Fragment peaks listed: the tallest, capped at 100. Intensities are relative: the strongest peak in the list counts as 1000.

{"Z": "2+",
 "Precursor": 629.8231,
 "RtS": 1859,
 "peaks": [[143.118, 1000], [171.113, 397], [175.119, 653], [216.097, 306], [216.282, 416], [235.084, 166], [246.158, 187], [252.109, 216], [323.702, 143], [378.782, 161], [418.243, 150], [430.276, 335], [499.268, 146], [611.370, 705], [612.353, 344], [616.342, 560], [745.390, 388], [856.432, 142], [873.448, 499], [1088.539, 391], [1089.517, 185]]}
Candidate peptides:
  AVSQQEGEALAR (confidence 99%)
Formula: C51H87N17O20
Calculated mass: 1257.6313 Da
Precursor error: +0.3 ppm
Bonds covered: 7 of 11
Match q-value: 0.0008
Residues the ladder does not order: A1-V2, S3-Q4, G7-E8, A9-L10
Marked peaks: a2 143.118; y1 175.119; y6 616.342; y8 873.448; b2 171.113; y10 1088.539; y7 745.390; y4 430.276; int. SQ 216.097; y2 246.158; y8-NH3 856.432

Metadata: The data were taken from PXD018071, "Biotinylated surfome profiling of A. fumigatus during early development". Biological source: Aspergillus fumigatus CEA10. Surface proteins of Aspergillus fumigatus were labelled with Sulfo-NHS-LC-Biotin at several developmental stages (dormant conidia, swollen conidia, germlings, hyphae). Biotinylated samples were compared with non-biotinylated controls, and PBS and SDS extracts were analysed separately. The sample: strain: CEA10; extract: SDS buffer extract. Cleaved with trypsin. Instrument of acquisition: Q Exactive HF.